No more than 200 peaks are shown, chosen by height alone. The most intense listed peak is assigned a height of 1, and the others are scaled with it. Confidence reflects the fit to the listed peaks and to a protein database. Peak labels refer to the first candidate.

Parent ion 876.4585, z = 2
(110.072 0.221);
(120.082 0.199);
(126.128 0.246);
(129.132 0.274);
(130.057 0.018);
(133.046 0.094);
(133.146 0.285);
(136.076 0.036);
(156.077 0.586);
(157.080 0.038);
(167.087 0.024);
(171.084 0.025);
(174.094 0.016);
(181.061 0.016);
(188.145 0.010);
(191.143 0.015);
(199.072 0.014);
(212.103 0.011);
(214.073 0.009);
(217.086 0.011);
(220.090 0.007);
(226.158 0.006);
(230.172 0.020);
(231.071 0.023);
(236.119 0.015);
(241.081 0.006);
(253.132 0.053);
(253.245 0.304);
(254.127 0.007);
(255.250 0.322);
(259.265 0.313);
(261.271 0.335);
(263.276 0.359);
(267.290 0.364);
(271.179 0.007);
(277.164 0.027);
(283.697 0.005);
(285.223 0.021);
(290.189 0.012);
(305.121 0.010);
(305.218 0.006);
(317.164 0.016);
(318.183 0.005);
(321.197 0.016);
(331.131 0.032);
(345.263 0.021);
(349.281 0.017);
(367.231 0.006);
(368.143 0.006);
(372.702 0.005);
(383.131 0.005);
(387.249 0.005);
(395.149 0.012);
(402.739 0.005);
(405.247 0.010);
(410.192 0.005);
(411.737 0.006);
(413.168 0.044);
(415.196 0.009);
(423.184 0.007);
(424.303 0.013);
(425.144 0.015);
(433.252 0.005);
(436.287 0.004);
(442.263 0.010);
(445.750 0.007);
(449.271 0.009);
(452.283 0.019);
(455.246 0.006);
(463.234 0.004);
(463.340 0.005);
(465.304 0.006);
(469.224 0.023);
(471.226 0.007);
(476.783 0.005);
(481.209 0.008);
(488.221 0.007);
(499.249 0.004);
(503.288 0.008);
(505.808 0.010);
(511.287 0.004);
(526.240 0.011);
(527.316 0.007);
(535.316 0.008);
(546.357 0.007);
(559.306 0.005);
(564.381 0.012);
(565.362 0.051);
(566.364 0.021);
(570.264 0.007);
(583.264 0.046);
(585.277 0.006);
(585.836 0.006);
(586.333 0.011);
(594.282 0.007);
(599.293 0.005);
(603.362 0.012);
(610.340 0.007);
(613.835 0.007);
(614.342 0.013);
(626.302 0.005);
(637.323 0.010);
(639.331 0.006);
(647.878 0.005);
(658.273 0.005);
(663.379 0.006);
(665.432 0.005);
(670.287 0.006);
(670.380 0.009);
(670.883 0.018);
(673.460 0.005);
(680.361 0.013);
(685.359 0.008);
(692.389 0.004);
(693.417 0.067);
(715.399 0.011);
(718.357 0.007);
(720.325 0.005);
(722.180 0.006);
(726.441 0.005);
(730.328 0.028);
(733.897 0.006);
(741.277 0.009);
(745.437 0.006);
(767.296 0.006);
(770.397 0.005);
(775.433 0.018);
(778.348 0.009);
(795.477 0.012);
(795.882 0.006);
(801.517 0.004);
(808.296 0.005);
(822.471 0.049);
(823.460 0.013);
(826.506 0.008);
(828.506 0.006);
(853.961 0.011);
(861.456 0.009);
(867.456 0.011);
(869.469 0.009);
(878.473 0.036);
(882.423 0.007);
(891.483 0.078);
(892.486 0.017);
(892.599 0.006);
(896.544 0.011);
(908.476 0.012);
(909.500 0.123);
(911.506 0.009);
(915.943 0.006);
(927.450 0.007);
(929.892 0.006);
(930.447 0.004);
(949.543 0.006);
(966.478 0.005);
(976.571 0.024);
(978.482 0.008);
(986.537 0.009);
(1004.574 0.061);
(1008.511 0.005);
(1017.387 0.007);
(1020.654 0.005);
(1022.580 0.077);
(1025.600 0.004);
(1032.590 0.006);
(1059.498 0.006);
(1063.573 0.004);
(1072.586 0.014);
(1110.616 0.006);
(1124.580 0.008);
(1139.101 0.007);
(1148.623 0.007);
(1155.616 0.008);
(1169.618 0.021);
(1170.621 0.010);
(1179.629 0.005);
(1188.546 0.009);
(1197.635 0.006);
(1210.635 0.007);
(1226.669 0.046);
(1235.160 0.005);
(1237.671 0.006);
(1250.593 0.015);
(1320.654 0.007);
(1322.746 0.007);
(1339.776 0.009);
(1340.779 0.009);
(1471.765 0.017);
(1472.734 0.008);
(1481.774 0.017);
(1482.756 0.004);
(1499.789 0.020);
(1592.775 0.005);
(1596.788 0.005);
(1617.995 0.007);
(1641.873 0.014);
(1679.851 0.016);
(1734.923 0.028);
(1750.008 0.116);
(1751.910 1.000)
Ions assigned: 1751.910 is p, 156.077 is y1, 133.146 is reporter, 129.132 is reporter, 126.128 is reporter, 110.072 is imm(H), 120.082 is imm(F), 909.500 is b5, 891.483 is b5-H2O, 1022.580 is b6, 693.417 is b3, 1004.574 is b6-H2O, 253.132 is y2, 565.362 is b2, 822.471 is b4, 1226.669 is b8, 583.264 is y5, 413.168 is y3, 157.080 is y1 isotope, 730.328 is y6, 566.364 is b2 isotope, 1499.789 is b10, 452.283 is b1, 892.486 is b5-H2O isotope, 1481.774 is b10-H2O, 395.149 is y3-H2O, 526.240 is y4, 867.456 is p-H2O++, 1340.779 is b9 isotope, 1339.776 is b9, 594.282 is y10++, 1322.746 is b9-NH3, 585.277 is y10-H2O++, 1059.498 is y9, 318.183 is IFG internal, 665.432 is a3, 930.447 is y8, 1482.756 is b10-NH3
Putative peptide: (+304.21)-FIQESIFGIC(+57.02)PH
Estimated confidence: very high
Chemical formula: C75[13C]7H123N17[15N]2O21S | Theoretical neutral mass: 1750.9037 Da | Precursor error: -0.7 ppm | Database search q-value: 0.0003 | Specificity: one end was not made by the enzyme | Stretches of unproven order: none

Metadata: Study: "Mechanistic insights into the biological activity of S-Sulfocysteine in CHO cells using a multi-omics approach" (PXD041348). The sample was prepared from Cricetulus griseus. Experimental condition: run type: fraction series; strain: CHO-K1 GS; material: cells; extract: tryptic peptides, high pH reversed-phase fraction; fraction: fraction 3. The protein sample was treated with trypsin for digestion. The mass spectrometer was timsTOF Pro.